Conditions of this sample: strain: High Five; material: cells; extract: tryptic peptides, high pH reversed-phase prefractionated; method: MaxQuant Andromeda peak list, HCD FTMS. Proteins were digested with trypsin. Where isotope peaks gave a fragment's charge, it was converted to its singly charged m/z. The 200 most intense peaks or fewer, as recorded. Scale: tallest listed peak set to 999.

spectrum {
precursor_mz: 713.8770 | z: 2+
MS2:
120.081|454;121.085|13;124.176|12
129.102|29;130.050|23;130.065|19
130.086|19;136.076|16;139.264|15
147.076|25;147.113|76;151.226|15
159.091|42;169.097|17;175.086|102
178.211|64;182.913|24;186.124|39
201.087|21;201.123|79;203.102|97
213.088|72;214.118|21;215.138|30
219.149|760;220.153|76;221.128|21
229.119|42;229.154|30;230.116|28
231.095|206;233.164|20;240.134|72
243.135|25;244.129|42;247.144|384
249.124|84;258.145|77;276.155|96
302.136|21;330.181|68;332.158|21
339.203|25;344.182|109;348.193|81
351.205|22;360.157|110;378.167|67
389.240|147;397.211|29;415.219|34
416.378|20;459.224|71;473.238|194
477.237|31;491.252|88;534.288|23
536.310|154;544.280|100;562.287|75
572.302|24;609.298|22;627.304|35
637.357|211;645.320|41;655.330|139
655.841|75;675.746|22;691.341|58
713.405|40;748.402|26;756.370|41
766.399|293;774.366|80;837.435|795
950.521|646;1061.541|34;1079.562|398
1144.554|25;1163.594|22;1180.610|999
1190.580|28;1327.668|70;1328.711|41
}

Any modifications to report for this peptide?
None.

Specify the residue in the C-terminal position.
K, that is, lysine.

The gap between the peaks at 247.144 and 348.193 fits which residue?
The match is threonine (T): gap 101.049, residue mass 101.048.

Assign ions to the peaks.
147.113 = y1 | 276.155 = y2 | 389.240 = y3 | 536.310 = y4 | 637.357 = y5 | 766.399 = y6 | 837.435 = y7 | 950.521 = y8 | 1079.562 = y9 | 1180.610 = y10 | 1327.668 = y11 | 247.144 = b2 | 348.193 = b3 | 477.237 = b4 | 129.102 = y1-H2O | 130.086 = y1-NH3 | 258.145 = y2-H2O | 1163.594 = y10-NH3 | 330.181 = b3-H2O | 459.224 = b4-H2O | 219.149 = a2 | 201.087 = int AE | 215.138 = int EL-CO | 221.128 = int FT-CO | 243.135 = int EL | 249.124 = int FT | 302.136 = int AET | 344.182 = int TEL | 360.157 = int FTE-H2O | 378.167 = int FTE | 415.219 = int TELA | 491.252 = int FTEL | 120.081 = imm. F | 121.085 = imm. F isotope | 220.153 = a2 isotope

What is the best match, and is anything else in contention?
VFTELAETFLEK 0.99

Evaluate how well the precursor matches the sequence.
m/z (calc) = 713.8769; error = +0.2 ppm.

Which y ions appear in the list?
y1, y2, y3, y4, y5, y6, y7, y8, y9, y10 and y11.

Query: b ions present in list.
b2, b3 and b4.

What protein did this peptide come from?
Transportin-3 (LOC113497709, A0A7E5VXY6, Trichoplusia ni), residues 294 to 305.